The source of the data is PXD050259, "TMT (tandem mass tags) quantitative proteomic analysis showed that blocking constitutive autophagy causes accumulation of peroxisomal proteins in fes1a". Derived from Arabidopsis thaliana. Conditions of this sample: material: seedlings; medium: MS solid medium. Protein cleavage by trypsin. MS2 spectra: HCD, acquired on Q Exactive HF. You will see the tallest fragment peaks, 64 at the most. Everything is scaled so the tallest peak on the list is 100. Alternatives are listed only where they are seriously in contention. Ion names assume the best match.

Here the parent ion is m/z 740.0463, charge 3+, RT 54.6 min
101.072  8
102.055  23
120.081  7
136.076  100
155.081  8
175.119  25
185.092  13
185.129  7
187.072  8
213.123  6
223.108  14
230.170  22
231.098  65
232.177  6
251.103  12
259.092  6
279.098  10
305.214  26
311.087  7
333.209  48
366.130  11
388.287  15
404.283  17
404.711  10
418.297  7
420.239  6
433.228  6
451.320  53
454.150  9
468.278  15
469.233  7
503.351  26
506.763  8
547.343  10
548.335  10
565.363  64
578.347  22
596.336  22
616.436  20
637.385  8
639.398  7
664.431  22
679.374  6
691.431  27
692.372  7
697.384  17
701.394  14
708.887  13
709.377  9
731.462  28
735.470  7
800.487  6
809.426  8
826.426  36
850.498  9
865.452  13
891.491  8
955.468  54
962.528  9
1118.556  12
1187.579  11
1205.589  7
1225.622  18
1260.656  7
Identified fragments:
- 451.320: y1 +K(+304.21)
- 565.363: y2 +N
- 664.431: y3 +V
- 735.470: y4 +A
- 850.498: y5 +D
- 468.278: b1 +(+304.21)-Y
- 596.336: b2 +Q
- 697.384: b3 +T
- 826.426: b4 +E
- 955.468: b5 +E
- 548.335: y2-17
- 679.374: b3-18
- 366.130: internal SYD
- 101.072: Q immonium
- 102.055: E immonium
- 136.076: Y immonium
- 305.214: tag ion
Top candidate: (+304.21)-YQTEEYSYDAVNK(+304.21)
Certainty: 99%
Calculated monoisotopic mass: 2217.1087 Da
Precursor mass error: +3.8 ppm
Bonds covered: 10 of 12
Neutral mass: 2217.117 Da
Residues whose order the peaks leave open: Y6-Y8